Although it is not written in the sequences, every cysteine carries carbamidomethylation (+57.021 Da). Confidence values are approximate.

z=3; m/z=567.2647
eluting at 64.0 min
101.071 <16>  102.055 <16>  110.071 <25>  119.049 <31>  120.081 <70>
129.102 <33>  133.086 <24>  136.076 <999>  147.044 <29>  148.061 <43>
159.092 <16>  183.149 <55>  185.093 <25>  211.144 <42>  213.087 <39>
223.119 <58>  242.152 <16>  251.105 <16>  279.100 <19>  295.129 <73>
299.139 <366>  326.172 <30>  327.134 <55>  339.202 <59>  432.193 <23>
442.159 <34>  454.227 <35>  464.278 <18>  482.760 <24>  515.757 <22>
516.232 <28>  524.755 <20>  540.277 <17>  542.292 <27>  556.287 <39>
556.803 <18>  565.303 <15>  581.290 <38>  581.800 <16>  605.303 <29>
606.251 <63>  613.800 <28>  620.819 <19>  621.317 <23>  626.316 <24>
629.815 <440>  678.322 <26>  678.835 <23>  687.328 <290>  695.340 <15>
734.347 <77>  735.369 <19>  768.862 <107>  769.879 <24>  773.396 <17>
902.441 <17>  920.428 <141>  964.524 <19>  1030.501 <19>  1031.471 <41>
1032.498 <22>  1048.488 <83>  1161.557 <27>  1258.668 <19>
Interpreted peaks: 101.071 is imm Q | 102.055 is imm E | 110.071 is imm H | 120.081 is imm F | 136.076 is imm Y | 148.061 is y1 | 159.092 is imm W | 183.149 is int(PL-CO) | 185.093 is int(DP-CO) | 211.144 is int(PL) | 213.087 is int(DP) | 242.152 is int(LQ) | 251.105 is int(YD-CO) | 279.100 is int(YD) | 295.129 is y2 | 299.139 is a2 | 326.172 is int(DPL) | 327.134 is b2 | 339.202 is int(PLQ) | 432.193 is y3 | 442.159 is b3 | 454.227 is int(DPLQ) | 516.232 is y8-NH3²⁺ | 581.290 is y9²⁺ | 606.251 is y5 | 629.815 is y10²⁺ | 678.322 is y11-H2O²⁺ | 687.328 is y11²⁺ | 734.347 is y6 | 768.862 is y12²⁺ | 920.428 is y7 | 1031.471 is y8-NH3 | 1048.488 is y8
First choice: YYDPLQWKSSHFE
Confidence: confident, 99%
Mods: none
Chemical formula: C81H106N18O23
Theoretical neutral mass: 1698.7678 Da
Mass error: +2.6 ppm
Matched intensity: 82%
Backbone bonds with an ion: 11 of 12
Order not fixed by the main ion series: none

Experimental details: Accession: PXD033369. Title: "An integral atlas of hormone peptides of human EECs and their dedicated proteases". Sample source (organism): Homo sapiens. Conditions of this sample: genotype: wild type. Which protease was used? None; the peptides were measured undigested. Analysis was carried out on Orbitrap Exploris 480.